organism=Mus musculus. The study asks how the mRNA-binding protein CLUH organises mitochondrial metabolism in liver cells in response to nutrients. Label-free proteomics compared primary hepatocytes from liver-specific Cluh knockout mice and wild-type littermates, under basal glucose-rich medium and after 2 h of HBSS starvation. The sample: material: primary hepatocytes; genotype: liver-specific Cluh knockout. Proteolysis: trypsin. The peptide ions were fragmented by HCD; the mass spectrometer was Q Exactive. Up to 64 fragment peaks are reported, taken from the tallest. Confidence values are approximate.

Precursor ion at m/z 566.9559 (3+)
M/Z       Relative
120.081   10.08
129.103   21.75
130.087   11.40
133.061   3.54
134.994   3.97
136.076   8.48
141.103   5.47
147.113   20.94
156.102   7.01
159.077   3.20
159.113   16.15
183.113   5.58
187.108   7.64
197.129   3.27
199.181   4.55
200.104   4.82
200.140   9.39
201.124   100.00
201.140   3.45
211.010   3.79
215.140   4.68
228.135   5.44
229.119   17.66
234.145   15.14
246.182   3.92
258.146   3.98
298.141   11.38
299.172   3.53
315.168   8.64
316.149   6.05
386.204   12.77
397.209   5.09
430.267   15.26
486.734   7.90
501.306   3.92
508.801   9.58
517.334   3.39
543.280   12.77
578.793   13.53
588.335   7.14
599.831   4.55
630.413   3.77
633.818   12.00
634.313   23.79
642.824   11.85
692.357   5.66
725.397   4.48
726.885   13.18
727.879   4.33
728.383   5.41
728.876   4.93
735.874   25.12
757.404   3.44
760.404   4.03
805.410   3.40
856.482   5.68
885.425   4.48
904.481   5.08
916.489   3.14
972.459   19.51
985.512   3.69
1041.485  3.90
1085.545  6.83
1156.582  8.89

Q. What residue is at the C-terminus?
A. Lysine [K].

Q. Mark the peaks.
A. 147.113: y1 +K, 234.145: y2 +S, 430.267: y4 +PV, 501.306: y5 +A, 588.335: y6 +S, 725.397: y7 +H, 885.425: y8 +C[Carbamidomethyl], 972.459: y9 +S, 486.734: y9^2, 1085.545: y10 +I, 1156.582: y11 +A, 578.793: y11^2, 642.824: y12^2 +Q, 692.357: y13^2 +V, 735.874: y14^2 +S, 229.119: b2 +DI, 316.149: b3 +S, 543.280: b5 +VQ, 129.103: y1-H2O, 130.087: y1-NH3, 633.818: y12-H2O^2, 634.313: y12-NH3^2, 298.141: b3-H2O, 397.209: b4-H2O, 201.124: a2, 159.077: int SA, 159.113: int SV-CO, 187.108: int SV, 197.129: int PV, 200.104: int QA, 200.140: int VQ-CO, 228.135: int VQ, 299.172: int VQA, 315.168: int SVQ, 386.204: int SVQA

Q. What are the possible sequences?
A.
#1 DISVQAISC[Carbamidomethyl]HSAPVSK: 99%

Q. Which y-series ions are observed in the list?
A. y1, y2, y4, y5, y6, y7, y8, y9, y10, y11, y12, y13 and y14.

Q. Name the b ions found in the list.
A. b2, b3 and b5.

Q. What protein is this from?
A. C2 domain-containing protein 2 (C2cd2, E9Q3C1), residues 450 to 465.